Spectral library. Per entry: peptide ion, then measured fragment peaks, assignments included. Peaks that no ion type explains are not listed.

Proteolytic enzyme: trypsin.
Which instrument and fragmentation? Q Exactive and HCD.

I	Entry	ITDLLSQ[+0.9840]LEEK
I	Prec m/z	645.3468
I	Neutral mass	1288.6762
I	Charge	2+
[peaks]
102.055 <11> [immonium E]; 129.102 <46> [y1-H2O+]; 130.087 <15> [y1-NH3+]; 147.113 <24> [y1+]; 173.129 <5> [int. LS-CO]; 183.113 <6> [int. LS-H2O]
187.144 <92> [a2+]; 189.087 <5> [int. TD-CO]; 197.129 <27> [b2-H2O+]; 199.071 <3> [int. TD-H2O]; 199.180 <10> [int. LL-CO]; 201.123 <27> [int. LS]
215.139 <53> [b2+]; 217.082 <32> [int. TD]; 227.175 <7> [int. LL]; 229.118 <19> [int. DL]; 241.082 <4> [int. EE-H2O]; 243.134 <12> [int. Q[+0.9840]L]
258.145 <20> [y2-H2O+]; 259.092 <6> [int. EE]; 276.155 <24> [y2+]; 302.171 <5> [a3+]; 312.155 <48> [b3-H2O+]; 330.166 <100> [b3+]
342.202 <9> [int. DLL]; 354.167 <3> [int. Q[+0.9840]LE-H2O]; 372.175 <7> [int. Q[+0.9840]LE]; 387.187 <26> [y3-H2O+]; 405.198 <11> [y3+]; 415.255 <19> [a4+]
425.239 <4> [b4-H2O+]; 443.250 <18> [b4+]; 459.209 <8> [int. SQ[+0.9840]LE]; 518.283 <22> [y4+]; 629.314 <3> [y5-H2O+]; 647.327 <8> [y5+]
716.346 <3> [y6-H2O+]; 734.356 <44> [y6+]; 847.441 <28> [y7+]; 960.523 <9> [y8+]; 1075.552 <15> [y9+]; 1176.602 <10> [y10+]
END
Confidence: firm, 99%

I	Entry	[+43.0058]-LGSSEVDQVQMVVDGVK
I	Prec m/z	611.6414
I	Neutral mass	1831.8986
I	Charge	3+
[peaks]
129.102 <100> [a1+]; 130.086 <18> [y1-NH3+]; 147.113 <27> [y1+]; 157.097 <32> [b1+]; 214.119 <16> [b2+]; 272.124 <7> [int. VDG]
273.156 <5> [a3+]; 283.141 <5> [b3-H2O+]; 286.104 <4> [int. SSE-H2O]; 298.140 <7> [int. SEV-H2O]; 301.151 <9> [b3+]; 303.203 <31> [y3+]
304.115 <5> [int. SSE]; 316.151 <5> [int. SEV]; 343.162 <11> [int. VDQ]; 359.176 <5> [int. VQM]; 361.135 <6> [int. GSSE]; 370.173 <4> [b4-H2O+]
371.191 <6> [int. VVDG]; 418.230 <15> [y4+]; 429.232 <4> [y8-H2O++]; 499.216 <6> [b5-H2O+]; 517.299 <22> [y5+]; 616.367 <19> [y6+]
747.407 <22> [y7+]; 858.440 <9> [y8-NH3+]; 875.466 <11> [y8+]; 974.536 <5> [y9+]; 1217.620 <5> [y11+]
END
Confidence: good, 90%

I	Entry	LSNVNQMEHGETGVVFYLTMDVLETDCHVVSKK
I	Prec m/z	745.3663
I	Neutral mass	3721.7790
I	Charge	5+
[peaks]
258.145 <21> [int. TGV]; 275.208 <19> [y2+]; 277.155 <23> [int. YL]; 283.144 <63> [int. FY-CO]; 297.155 <13> [b3-H2O+]; 298.140 <12> [b3-NH3+]
311.139 <39> [int. FY]; 315.166 <29> [b3+]; 328.187 <19> [int. DVL]; 346.143 <33> [int. MDV]; 348.122 <100> [int. TMD]; 360.192 <22> [int. YLT-H2O]
362.239 <60> [y3+]; 378.202 <19> [int. YLT]; 386.240 <16> [a4+]; 414.235 <18> [b4+]; 447.189 <20> [int. TMDV]; 461.207 <27> [int. LTMD]
461.308 <45> [y4+]; 560.377 <18> [y5+]; 564.282 <13> [y10-H2O++]; 573.286 <26> [y10++]; 629.827 <50> [y11++]; 679.360 <30> [y12++]
690.303 <28> [b13-H2O++]; 690.803 <44> [b13-NH3++]; 697.436 <11> [y6+]; 699.312 <65> [b13++]; 736.874 <52> [y13++]; 739.837 <23> [b14-H2O++]
740.335 <38> [b14-NH3++]; 748.843 <59> [b14++]; 789.371 <13> [b15-H2O++]; 789.870 <16> [b15-NH3++]; 798.383 <41> [b15++]; 800.444 <34> [y7+]
802.393 <47> [y14++]; 802.897 <51> [y14++ 13C]; 843.915 <18> [y15-H2O++]; 852.918 <76> [y15++]; 853.420 <86> [y15++ 13C]; 863.406 <11> [b16-NH3++]
871.911 <22> [b16++]; 909.462 <37> [y16++]; 915.472 <24> [y8+]; 936.457 <11> [y25+++]; 982.484 <11> [y17-NH3++]; 990.993 <26> [y17++]
1016.519 <53> [y9+]; 1064.523 <12> [y18++]; 1145.566 <39> [y10+]; 1258.646 <45> [y11+]; 1397.609 <14> [b13+]; 1496.686 <15> [b14+]
END
Confidence: firm, 99%

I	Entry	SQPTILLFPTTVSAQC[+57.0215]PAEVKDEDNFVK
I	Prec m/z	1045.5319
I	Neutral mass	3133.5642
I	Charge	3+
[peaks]
216.098 <97> [b2+]; 246.181 <12> [y2+]; 282.145 <47> [int. PTT-H2O]; 287.135 <6> [int. SAQ]; 294.181 <100> [int. PTI-H2O]; 298.140 <13> [int. PAE]
300.155 <15> [int. PTT]; 310.213 <7> [int. TIL-H2O]; 312.192 <77> [int. PTI]; 328.165 <8> [int. FPT-H2O]; 328.222 <6> [int. TIL]; 340.260 <14> [int. ILL]
346.176 <8> [int. FPT]; 374.244 <8> [int. LLF]; 393.250 <8> [y3+]; 396.188 <24> [b4-H2O+]; 397.211 <7> [int. PAEV]; 399.224 <19> [int. PTTV]
414.198 <8> [b4+]; 425.276 <71> [int. PTIL]; 447.166 <6> [int. SAQC[+57.0215]]; 486.258 <8> [int. PTTVS]; 507.293 <27> [y4+]; 509.273 <23> [b5-H2O+]
527.282 <8> [b5+]; 538.360 <29> [int. PTILL]; 622.318 <9> [y5+]; 622.362 <18> [b6-H2O+]; 640.369 <8> [b6+]; 685.427 <11> [int. PTILLF]
735.445 <6> [b7-H2O+]; 751.362 <12> [y6+]; 753.451 <5> [b7+]; 848.379 <7> [y7-H2O+]; 866.387 <14> [y7+]; 994.488 <14> [y8+]
1093.555 <13> [y9+]; 1109.525 <6> [y20-NH3++]; 1118.034 <51> [y20++]; 1183.061 <6> [y21-NH3++]; 1191.567 <16> [y21++]; 1192.070 <27> [y21++ 13C]
1248.613 <6> [b23-NH3++]; 1390.687 <36> [y12+]; 1550.724 <16> [y13+]; 1661.758 <6> [y14-NH3+]; 1749.808 <6> [y15+]; 1836.840 <15> [y16+]
END
Confidence: firm, 99%

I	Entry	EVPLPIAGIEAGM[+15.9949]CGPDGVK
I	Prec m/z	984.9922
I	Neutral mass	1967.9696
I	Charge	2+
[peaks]
147.113 <34> [y1+]; 201.124 <89> [a2+]; 211.108 <18> [b2-H2O+]; 229.119 <93> [b2+]; 229.155 <11> [y2-NH3+]; 242.150 <17> [int. IAG]
270.108 <11> [int. GPD]; 282.181 <100> [int. PIA]; 303.203 <55> [y3+]; 308.161 <61> [b3-H2O+]; 308.197 <38> [int. PLP]; 326.171 <74> [b3+]
339.203 <74> [int. PIAG]; 371.193 <10> [int. AGIE]; 421.245 <15> [b4-H2O+]; 421.281 <29> [int. PLPI]; 439.255 <14> [b4+]; 452.288 <36> [int. PIAGI]
492.320 <20> [int. PLPIA]; 515.282 <15> [y5+]; 549.340 <12> [int. PLPIAG]; 572.304 <32> [y6+]; 581.331 <21> [int. PIAGIE]; 675.314 <21> [y7+]
733.867 <9> [y16-CH4SO++]; 734.372 <9> [y16-CH4SO++ 13C]; 765.869 <38> [y16++]; 815.371 <25> [y9-CH4SO+]; 879.372 <26> [y9+]; 886.409 <21> [y10-CH4SO+]
950.408 <26> [y10+]; 1015.452 <26> [y11-CH4SO+]; 1079.454 <35> [y11+]; 1185.560 <30> [y13-CH4SO+]; 1249.557 <34> [y13+]; 1256.599 <24> [y14-CH4SO+]
1320.595 <34> [y14+]; 1466.730 <27> [y16-CH4SO+]; 1530.730 <22> [y16+]; 1531.736 <24> [y16+ 13C]
END
Confidence: firm, 99%